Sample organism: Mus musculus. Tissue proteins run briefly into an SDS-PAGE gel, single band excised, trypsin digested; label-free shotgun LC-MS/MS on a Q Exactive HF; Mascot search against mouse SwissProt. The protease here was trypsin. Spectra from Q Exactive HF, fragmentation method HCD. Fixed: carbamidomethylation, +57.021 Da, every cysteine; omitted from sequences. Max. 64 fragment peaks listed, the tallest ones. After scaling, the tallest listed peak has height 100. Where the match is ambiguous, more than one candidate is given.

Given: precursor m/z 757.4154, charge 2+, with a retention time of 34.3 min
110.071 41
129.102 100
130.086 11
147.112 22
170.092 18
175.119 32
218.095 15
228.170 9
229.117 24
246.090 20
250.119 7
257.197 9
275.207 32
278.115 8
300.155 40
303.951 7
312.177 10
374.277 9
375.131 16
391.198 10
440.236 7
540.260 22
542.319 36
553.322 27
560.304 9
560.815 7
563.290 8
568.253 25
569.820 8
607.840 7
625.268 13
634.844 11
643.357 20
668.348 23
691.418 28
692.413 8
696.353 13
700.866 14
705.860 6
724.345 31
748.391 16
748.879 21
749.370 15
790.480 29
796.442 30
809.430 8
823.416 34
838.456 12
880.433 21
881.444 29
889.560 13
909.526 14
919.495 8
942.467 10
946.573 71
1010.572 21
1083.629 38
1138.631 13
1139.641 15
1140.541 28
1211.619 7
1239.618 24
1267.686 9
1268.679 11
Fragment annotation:
imm H 110.071
y1-H2O 129.102
y1-NH3 130.086
y1 147.112
int VK 228.170
b2 229.117
y2-H2O 257.197
y2 275.207
b3 300.155
y3 374.277
a5 540.260
y10++ 542.319
b5 568.253
y11++ 607.840
b6 625.268
y12-NH3++ 634.844
y12++ 643.357
y6 691.418
a7 696.353
y13++ 700.866
b7 724.345
y7 790.480
b8 823.416
b9 880.433
y8 889.560
y9 946.573
y10 1083.629
b11 1140.541
a12 1211.619
b12 1239.618
y12-NH3 1268.679
First choice: IDAMHGVVGPYVKK (confidence 99%)
Chemical formula: C69H112N18O18S
Calculated monoisotopic mass: 1512.8123 Da
Precursor error: +2.6 ppm
Matched intensity: 63%
Bonds covered: 12 of 13
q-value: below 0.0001
Protein: Phosphoglucomutase-1 (Pgm1, Q9D0F9)
Protein positions: 222-235
Precursor neutral mass: 1512.816 Da
Probable second peptide in the scan: NMEQTIKDLQHR [z=2] - y1 175.119, b2 246.090, y2 312.177, b3 375.131, y3 440.236, y4 553.322, y5 668.348, y6 796.442, y7 909.526, y8 1010.572, y9 1138.631